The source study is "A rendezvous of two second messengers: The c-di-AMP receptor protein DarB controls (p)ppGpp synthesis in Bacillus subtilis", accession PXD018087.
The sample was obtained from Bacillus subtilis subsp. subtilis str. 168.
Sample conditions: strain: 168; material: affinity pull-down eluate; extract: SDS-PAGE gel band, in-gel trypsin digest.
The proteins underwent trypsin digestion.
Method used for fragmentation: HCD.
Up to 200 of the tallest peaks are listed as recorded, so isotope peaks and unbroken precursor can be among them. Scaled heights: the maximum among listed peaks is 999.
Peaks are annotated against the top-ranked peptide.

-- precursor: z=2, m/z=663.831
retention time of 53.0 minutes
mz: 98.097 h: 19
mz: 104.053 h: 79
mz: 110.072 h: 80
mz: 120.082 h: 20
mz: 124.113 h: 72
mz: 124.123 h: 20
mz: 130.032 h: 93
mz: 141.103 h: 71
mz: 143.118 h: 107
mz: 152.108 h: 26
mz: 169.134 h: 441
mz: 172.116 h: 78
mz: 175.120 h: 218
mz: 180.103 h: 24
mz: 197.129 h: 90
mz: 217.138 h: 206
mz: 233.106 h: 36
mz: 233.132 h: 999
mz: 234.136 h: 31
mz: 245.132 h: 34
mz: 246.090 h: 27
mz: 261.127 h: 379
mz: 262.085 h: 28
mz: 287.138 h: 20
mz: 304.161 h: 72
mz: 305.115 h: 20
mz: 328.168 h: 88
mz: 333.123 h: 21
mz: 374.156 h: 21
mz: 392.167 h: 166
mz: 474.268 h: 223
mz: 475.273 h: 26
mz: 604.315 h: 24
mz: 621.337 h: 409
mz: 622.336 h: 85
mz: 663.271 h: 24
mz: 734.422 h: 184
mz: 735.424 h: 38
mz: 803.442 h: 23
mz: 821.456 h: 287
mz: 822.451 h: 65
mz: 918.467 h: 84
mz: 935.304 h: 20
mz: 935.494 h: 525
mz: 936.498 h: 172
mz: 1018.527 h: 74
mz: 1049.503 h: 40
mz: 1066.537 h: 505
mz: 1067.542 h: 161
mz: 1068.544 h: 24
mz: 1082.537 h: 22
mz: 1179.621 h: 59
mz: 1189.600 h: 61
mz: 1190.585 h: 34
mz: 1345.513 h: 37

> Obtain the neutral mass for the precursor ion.
The calculation (m/z − 1.00728) × 2 returns 1325.647 Da.

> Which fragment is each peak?
175.120 = y1 +R | 304.161 = y2 +E | 474.268 = y4 +GL | 621.337 = y5 +F | 734.422 = y6 +I | 821.456 = y7 +S | 935.494 = y8 +N | 1066.537 = y9 +M | 1179.621 = y10 +I | 261.127 = b2 +M[+15.9949]I | 392.167 = b3 +M | 287.138 = y2-NH3 | 604.315 = y5-NH3 | 803.442 = y7-H2O | 918.467 = y8-NH3 | 1049.503 = y9-NH3 | 197.129 = b2-CH4SO | 328.168 = b3-CH4SO | 374.156 = b3-H2O | 233.132 = a2 | 217.138 = int. IM-CO | 245.132 = int. IM | 246.090 = int. MN | 333.123 = int. MNS | 104.053 = M immonium | 120.082 = F immonium | 234.136 = a2 iso1 | 475.273 = y4 iso1 | 622.336 = y5 iso1 | 735.424 = y6 iso1 | 936.498 = y8 iso1 | 1067.542 = y9 iso1 | 1068.544 = y9 iso2

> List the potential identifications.
M[+15.9949]IMNSIFGLER - 0.99

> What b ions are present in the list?
b2 and b3.

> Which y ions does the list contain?
y1, y2, y4, y5, y6, y7, y8, y9 and y10.

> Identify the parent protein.
Cyclic di-AMP receptor B (darB, O31698), residues 65 to 75.